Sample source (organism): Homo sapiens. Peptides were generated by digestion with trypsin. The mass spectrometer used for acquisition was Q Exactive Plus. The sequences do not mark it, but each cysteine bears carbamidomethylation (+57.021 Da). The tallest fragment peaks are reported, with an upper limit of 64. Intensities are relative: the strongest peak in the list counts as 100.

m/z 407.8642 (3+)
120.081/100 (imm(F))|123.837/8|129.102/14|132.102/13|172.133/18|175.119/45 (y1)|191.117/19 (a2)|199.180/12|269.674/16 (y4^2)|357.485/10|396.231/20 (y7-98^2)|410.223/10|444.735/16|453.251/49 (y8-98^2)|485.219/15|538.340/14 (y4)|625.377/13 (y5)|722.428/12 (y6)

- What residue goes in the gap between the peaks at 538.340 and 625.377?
  Observed difference: 87.037. Matching residue: serine (S). Residue mass: 87.032.

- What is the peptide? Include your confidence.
  AFNS[Phospho]PSHLIR - 0.99